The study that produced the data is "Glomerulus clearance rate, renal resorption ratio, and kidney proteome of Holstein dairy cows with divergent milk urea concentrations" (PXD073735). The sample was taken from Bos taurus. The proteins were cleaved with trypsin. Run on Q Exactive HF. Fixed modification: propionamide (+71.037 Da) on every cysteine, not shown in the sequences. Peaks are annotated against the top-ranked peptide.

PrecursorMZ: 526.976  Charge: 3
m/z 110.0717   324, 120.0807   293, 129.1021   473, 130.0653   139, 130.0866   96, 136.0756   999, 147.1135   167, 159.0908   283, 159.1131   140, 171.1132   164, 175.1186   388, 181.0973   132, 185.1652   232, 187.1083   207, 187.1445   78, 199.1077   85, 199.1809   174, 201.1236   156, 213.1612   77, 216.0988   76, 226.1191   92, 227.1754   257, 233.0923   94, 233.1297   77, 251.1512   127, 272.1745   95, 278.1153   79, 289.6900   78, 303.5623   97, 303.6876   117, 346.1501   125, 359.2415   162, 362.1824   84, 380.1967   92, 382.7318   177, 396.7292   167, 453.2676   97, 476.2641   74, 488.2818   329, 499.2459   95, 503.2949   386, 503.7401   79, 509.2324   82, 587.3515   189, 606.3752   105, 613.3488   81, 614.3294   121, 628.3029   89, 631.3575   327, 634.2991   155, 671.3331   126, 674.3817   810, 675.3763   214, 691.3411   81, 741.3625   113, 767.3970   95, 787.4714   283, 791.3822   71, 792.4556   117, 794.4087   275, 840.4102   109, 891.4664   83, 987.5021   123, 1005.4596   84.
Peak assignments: 175.1186 -> y1, 359.2415 -> y3, 488.2818 -> y4, 587.3515 -> y5, 674.3817 -> y6, 787.4714 -> y7, 606.3752 -> b5, 303.6876 -> b5++, 792.4556 -> b6, 396.7292 -> b6++, 453.2676 -> b7++, 476.2641 -> b4-NH3, 110.0717 -> imm(H), 159.0908 -> imm(W)
Peptide call: KVHQLWLSVEALR (very high, 99%)
Mods: none; Formula: C73H119N21O18; Calculated mass: 1577.9042 Da; Share of listed intensity explained: 30%; Taxon: Bos taurus; Precursor neutral mass: 1577.906 Da; Residues the ladder does not order: K1-L5, A11-L12